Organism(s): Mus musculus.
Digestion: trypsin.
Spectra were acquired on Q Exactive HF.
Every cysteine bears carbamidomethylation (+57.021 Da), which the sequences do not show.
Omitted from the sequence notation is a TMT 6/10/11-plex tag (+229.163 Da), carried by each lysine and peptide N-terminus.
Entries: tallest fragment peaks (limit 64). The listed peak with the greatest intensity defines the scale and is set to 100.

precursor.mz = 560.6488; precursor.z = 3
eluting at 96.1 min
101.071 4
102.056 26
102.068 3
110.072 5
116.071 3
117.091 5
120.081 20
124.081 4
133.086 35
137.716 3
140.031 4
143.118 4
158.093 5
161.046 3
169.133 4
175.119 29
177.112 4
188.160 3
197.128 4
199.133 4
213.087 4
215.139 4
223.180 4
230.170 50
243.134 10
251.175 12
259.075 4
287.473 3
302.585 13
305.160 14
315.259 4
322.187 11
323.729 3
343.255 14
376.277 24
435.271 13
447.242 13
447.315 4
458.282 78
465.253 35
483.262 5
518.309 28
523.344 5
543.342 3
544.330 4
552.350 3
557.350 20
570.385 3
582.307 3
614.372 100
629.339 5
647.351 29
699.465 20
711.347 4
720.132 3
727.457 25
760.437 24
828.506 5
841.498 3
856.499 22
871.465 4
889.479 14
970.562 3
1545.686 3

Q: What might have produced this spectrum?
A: LDVGLELEM(ox)LFR
How sure: 0.99

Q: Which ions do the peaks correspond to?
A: b4 = 614.372 | b2 = 458.282 | intact tag = 230.170 | y1 = 175.119 | y5-64 = 647.351 | y4-64 = 518.309 | imm E = 102.056 | b5 = 727.457 | y6-64 = 760.437 | b6 = 856.499 | imm F = 120.081 | a5 = 699.465 | b3 = 557.350 | y2-17 = 305.160 | y7-64 = 889.479 | b1 = 343.255 | y3 = 435.271 | y2 = 322.187 | int. LE = 243.134 | y1-17 = 158.093 | a6 = 828.506 | int. LE-28 = 215.139 | y5 = 711.347 | a1 = 315.259 | y4 = 582.307

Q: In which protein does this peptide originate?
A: Sarcalumenin (Srl, Q7TQ48), residues 229 to 240.

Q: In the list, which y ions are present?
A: y1, y2, y3, y4 and y5.

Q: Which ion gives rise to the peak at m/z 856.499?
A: The ion at m/z 856.499 is b6, corresponding to the first 6 residues (LDVGLE), charge 1+.